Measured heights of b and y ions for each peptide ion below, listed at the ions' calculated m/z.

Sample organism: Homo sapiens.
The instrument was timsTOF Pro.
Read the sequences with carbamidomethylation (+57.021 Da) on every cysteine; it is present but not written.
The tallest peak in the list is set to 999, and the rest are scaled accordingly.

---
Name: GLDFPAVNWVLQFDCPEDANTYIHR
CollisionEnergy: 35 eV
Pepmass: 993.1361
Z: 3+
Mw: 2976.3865
mz_array: [286.140, 433.208, 530.261, 608.291, 688.307, 689.373, 819.354, 874.453, 883.384, 939.926, 989.460, 989.480, 1099.557, 1139.521, 1273.100]
intensity_array: [507, 999, 781, 424, 683, 280, 870, 352, 295, 409, 409, 223, 197, 362, 321]
label: ["b3", "b4", "b5", "y10++", "y11++", "y5", "y13++", "y7", "y14++", "y15++", "y16++", "y8", "b10", "y18++", "y21++"]

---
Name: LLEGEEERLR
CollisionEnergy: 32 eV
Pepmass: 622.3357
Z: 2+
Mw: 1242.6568
mz_array: [413.239, 444.304, 542.282, 573.347, 888.453, 1130.580]
intensity_array: [856, 449, 999, 744, 530, 734]
label: ["b4", "y3", "b5", "y4", "y7", "y9"]

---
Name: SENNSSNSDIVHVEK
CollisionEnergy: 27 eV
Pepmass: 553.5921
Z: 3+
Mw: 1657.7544
mz_array: [276.155, 331.125, 362.721, 375.224, 445.168, 463.751, 512.283, 520.772, 532.200, 564.288, 607.804, 611.351, 619.232, 721.847, 724.435, 820.307, 839.462, 926.494, 1040.537, 1127.569, 1214.601]
intensity_array: [585, 573, 664, 957, 372, 621, 743, 554, 451, 853, 457, 207, 286, 999, 274, 55, 481, 329, 286, 335, 231]
label: ["y2", "b3", "y6++", "y3", "b4", "y8++", "y4", "y9++", "b5", "y10++", "y11++", "y5", "b6", "y13++", "y6", "b8", "y7", "y8", "y9", "y10", "y11"]

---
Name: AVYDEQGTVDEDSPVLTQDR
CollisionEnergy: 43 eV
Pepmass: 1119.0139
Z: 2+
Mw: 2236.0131
mz_array: [519.252, 632.336, 706.304, 828.457, 864.373, 915.489, 963.442, 1030.516, 1159.559, 1274.586, 1474.702, 1531.724]
intensity_array: [938, 888, 666, 629, 419, 740, 999, 542, 728, 740, 925, 542]
label: ["y4", "y5", "b6", "y7", "b8", "y8", "b9", "y9", "y10", "y11", "y13", "y14"]

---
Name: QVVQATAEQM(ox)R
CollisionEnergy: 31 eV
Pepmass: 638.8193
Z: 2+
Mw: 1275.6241
mz_array: [327.203, 450.213, 455.261, 526.298, 579.255, 650.293, 698.383, 751.340, 822.377, 827.426, 950.436, 1049.504]
intensity_array: [999, 798, 258, 578, 766, 408, 57, 352, 346, 609, 691, 540]
label: ["b3", "y3", "b4", "b5", "y4", "y5", "b7", "y6", "y7", "b8", "y8", "y9"]

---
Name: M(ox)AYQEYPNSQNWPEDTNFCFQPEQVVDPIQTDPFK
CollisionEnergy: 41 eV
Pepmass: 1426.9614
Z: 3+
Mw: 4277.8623
mz_array: [506.261, 510.202, 607.309, 735.367, 802.308, 806.914, 944.478, 945.504, 1013.403, 1060.531, 1098.027, 1159.599, 1228.494, 1258.668, 1263.086, 1376.134, 1528.616]
intensity_array: [222, 341, 359, 478, 999, 213, 709, 538, 393, 598, 529, 828, 666, 785, 709, 726, 179]
label: ["y4", "b4", "y5", "y6", "b6", "y14++", "y16++", "y8", "b8", "y9", "y18++", "y10", "b10", "y11", "y21++", "y23++", "b12"]

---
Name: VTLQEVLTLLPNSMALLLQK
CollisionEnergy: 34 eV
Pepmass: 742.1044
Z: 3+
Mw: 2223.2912
mz_array: [388.255, 557.818, 614.360, 614.424, 670.377, 685.461, 783.461, 816.501, 884.509, 997.593, 1114.629, 1340.797]
intensity_array: [446, 999, 324, 423, 734, 356, 391, 410, 675, 257, 279, 243]
label: ["y3", "y10++", "y11++", "y5", "b6", "y6", "b7", "y7", "b8", "b9", "y10", "y12"]

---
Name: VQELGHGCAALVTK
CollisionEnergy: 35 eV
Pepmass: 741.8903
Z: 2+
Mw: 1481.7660
mz_array: [228.134, 248.160, 347.229, 357.177, 460.313, 470.261, 531.350, 602.387, 664.341, 721.363, 762.418, 819.439, 881.393, 952.431, 956.498, 1013.520, 1023.468, 1126.604, 1136.552, 1235.620, 1255.646, 1336.668]
intensity_array: [402, 999, 736, 661, 661, 217, 393, 314, 314, 301, 273, 217, 361, 310, 606, 342, 190, 611, 615, 379, 116, 259]
label: ["b2", "y2", "y3", "b3", "y4", "b4", "y5", "y6", "b6", "b7", "y7", "y8", "b8", "b9", "y9", "y10", "b10", "y11", "b11", "b12", "y12", "b13"]